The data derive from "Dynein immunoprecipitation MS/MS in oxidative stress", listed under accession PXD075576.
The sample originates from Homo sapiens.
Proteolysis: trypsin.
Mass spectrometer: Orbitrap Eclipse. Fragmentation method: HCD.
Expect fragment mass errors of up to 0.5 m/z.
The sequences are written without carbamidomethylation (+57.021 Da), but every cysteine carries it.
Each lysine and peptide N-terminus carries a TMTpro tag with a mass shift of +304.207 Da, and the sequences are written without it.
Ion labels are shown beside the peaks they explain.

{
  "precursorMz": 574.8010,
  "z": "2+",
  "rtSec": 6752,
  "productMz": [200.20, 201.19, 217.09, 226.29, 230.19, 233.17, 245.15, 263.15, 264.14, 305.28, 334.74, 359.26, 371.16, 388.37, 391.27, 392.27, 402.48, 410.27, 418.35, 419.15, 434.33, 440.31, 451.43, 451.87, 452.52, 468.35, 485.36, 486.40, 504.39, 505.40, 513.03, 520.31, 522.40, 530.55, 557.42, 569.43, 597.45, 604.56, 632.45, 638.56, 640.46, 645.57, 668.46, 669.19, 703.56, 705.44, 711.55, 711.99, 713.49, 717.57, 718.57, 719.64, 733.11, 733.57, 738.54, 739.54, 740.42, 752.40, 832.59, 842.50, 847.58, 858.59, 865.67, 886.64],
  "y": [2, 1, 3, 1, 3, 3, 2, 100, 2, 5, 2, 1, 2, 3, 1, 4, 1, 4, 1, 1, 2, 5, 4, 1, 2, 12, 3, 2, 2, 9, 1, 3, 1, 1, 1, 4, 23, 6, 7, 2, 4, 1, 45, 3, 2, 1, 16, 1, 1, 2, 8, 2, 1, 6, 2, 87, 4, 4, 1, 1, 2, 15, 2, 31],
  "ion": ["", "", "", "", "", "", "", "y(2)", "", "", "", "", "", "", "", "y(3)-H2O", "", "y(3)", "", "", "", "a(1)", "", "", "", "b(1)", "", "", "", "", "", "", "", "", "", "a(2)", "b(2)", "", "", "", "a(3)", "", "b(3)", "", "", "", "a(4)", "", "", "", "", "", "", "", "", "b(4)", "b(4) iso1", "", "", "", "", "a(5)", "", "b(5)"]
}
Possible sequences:
  YEAAFPF | 0.90
Modified residues: only the fixed ones | Molecular formula: C51[13C]7H78N8[15N]2O14 | Theoretical neutral mass: 1147.5875 Da | Precursor error: -0.0 ppm | Intensity explained: 74% | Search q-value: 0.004 | From protein: UPF0598 protein C8orf82 (C8orf82, Q6P1X6) | Taxon: Homo sapiens | Measured neutral mass: 1147.587 Da | Peptide ends: one end was not made by the enzyme | Residues whose order the peaks leave open: P6-F7